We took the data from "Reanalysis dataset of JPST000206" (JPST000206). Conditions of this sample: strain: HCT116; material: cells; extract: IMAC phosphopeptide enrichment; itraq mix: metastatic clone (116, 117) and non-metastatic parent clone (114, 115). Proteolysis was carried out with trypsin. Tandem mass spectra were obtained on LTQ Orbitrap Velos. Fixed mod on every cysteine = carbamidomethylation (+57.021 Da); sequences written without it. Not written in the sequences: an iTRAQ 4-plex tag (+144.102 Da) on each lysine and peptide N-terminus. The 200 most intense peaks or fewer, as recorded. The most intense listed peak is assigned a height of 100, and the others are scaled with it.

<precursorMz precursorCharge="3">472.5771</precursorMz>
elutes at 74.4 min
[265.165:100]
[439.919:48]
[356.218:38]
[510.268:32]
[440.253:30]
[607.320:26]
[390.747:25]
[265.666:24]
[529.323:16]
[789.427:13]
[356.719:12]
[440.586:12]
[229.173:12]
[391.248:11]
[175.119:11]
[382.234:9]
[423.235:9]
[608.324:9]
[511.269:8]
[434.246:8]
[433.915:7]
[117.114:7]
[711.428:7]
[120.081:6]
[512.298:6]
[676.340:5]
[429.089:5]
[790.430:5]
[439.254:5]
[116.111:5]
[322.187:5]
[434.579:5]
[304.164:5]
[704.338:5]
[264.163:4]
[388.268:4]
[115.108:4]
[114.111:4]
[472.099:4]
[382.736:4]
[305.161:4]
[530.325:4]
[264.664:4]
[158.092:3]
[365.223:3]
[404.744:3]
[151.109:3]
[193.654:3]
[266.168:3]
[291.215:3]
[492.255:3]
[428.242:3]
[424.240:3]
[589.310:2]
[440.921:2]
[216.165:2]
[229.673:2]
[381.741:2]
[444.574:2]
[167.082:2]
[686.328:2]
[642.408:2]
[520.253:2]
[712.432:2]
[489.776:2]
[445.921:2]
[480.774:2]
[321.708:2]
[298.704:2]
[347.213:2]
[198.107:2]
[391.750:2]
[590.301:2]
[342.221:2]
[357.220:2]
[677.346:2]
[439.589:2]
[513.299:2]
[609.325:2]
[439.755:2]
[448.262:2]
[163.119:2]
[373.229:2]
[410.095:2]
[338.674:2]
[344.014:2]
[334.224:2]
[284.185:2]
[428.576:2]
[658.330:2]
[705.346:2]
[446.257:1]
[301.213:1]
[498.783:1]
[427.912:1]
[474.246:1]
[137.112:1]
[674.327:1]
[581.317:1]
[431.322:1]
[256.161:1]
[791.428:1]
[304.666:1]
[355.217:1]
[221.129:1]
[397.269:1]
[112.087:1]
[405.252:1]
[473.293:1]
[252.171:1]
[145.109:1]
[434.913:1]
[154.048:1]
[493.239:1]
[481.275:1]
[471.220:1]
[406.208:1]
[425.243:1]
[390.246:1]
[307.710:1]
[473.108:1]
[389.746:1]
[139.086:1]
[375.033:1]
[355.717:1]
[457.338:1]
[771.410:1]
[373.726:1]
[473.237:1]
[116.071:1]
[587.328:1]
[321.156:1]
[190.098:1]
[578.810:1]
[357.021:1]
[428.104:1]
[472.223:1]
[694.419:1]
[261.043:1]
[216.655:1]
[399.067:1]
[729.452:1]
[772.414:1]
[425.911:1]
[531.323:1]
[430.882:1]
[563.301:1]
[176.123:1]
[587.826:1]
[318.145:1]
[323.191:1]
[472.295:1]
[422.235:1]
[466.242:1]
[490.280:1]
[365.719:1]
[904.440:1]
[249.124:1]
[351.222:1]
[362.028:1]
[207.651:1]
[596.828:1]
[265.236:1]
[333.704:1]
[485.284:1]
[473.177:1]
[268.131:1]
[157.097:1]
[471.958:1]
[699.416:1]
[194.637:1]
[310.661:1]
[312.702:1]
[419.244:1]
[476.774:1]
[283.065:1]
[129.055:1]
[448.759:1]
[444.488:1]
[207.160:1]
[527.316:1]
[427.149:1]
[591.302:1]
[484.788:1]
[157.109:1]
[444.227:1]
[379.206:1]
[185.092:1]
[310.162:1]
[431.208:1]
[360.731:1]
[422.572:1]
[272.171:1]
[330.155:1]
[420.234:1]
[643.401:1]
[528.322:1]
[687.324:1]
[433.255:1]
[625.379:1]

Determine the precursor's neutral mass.
Multiplying (m/z − 1.00728) by 3 gives a neutral mass of 1414.709 Da.

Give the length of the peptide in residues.
The peptide has 10 residues.

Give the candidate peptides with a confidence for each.
RIDIS(+79.97)PSTFR, secure, 99%

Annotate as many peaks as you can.
112.087 = R-NH3 immonium; 114.111 = tag reporter; 115.108 = tag reporter; 116.111 = tag reporter; 117.114 = tag reporter; 120.081 = F immonium; 145.109 = tag ion; 151.109 = b1++; 157.097 = int(PS-CO); 157.109 = y1-H2O; 158.092 = y1-NH3; 167.082 = int(PS-H2O); 175.119 = y1; 176.123 = y1 isotope; 185.092 = int(PS); 207.651 = b2++; 221.129 = int(TF-CO); 249.124 = int(TF); 256.161 = b3-H2O++; 265.165 = b3++; 265.666 = b3++ isotope; 266.168 = b3++ 2nd isotope; 301.213 = b1; 304.164 = y5++; 304.666 = y5++ isotope; 305.161 = y2-NH3; 312.702 = b4-H2O++; 321.708 = b4++; 322.187 = y2; 323.191 = y2 isotope; 338.674 = y6-H3PO4++; 356.218 = b5-H3PO4++; 356.719 = b5-H3PO4++ isotope; 357.220 = b5-H3PO4++ 2nd isotope; 397.269 = b2-NH3; 404.744 = b6-H3PO4++; 405.252 = b6-H3PO4++ isotope; 406.208 = y3-NH3; 423.235 = y3; 424.240 = y3 isotope; 425.243 = y3 2nd isotope; 439.919 = parent-H3PO4+++; 440.253 = parent-H3PO4+++ isotope; 440.586 = parent-H3PO4+++ 2nd isotope; 440.921 = parent-H3PO4+++ 3rd isotope; 448.262 = b7-H3PO4++; 448.759 = b7-H3PO4++ isotope; 492.255 = y4-H2O; 493.239 = y4-NH3; 498.783 = b8-H3PO4++; 510.268 = y4; 511.269 = y4 isotope; 512.298 = b3-NH3; 513.299 = b3-NH3 isotope; 529.323 = b3; 530.325 = b3 isotope; 531.323 = b3 2nd isotope; 589.310 = y5-H2O; 607.320 = y5; 608.324 = y5 isotope; 609.325 = y5 2nd isotope; 625.379 = b4-NH3; 642.408 = b4; 643.401 = b4 isotope; 676.340 = y6-H3PO4; 677.346 = y6-H3PO4 isotope; 711.428 = b5-H3PO4; 712.432 = b5-H3PO4 isotope; 789.427 = y7-H3PO4; 790.430 = y7-H3PO4 isotope; 791.428 = y7-H3PO4 2nd isotope

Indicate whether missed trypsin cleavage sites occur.
Missed cleavages: 1; C-terminal to R1.

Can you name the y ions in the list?
y1, y2, y3, y4 and y5.